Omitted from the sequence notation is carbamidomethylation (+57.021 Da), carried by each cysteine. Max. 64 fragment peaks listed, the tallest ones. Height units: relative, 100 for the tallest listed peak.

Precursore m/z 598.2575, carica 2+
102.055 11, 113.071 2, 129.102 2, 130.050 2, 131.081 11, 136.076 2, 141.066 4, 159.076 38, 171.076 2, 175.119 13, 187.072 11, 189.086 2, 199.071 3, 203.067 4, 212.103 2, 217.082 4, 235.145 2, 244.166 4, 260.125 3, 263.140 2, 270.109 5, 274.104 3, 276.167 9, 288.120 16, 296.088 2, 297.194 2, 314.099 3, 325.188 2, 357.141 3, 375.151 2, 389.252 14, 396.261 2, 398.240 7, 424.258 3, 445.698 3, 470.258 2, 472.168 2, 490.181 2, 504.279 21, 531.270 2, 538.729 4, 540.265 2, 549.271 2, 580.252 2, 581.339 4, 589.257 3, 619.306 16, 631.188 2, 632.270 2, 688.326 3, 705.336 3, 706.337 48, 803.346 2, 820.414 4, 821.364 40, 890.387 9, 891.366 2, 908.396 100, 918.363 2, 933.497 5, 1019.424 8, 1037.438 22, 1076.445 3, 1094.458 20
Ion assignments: 102.055 [imm(E)], 131.081 [a2], 141.066 [b2-H2O], 159.076 [b2], 175.119 [y1], 187.072 [GE internal], 189.086 [ES-CO internal], 199.071 [ES-H2O internal], 203.067 [SD internal], 217.082 [ES internal], 260.125 [a3], 270.109 [b3-H2O], 274.104 [GES internal], 276.167 [y2], 288.120 [b3], 357.141 [b4-H2O], 375.151 [b4], 389.252 [y3], 445.698 [y8-H2O++], 472.168 [b5-H2O], 490.181 [b5], 504.279 [y4], 538.729 [y10-H2O++], 589.257 [precursor-H2O++], 619.306 [y5], 688.326 [y6-H2O], 706.337 [y6], 821.364 [y7], 890.387 [y8-H2O], 891.366 [y8-NH3], 908.396 [y8], 1019.424 [y9-H2O], 1037.438 [y9], 1076.445 [y10-H2O], 1094.458 [y10]
Candidate sequences:
1. TGESDSDDLTR 0.99
Chemical formula: C45H74N14O24
Monoisotopic mass: 1194.5000 Da
Explained intensity: 86%
Cleavages seen: 10 of 10
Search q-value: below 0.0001
Neutral mass: 1194.500 Da

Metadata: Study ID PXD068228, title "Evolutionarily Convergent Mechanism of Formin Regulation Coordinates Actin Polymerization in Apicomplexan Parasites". The sample was prepared from Toxoplasma gondii ME49. Conditions of this sample: strain: ME49; extract: in-gel tryptic digest. The digestion used trypsin. MS/MS acquired on Orbitrap Eclipse.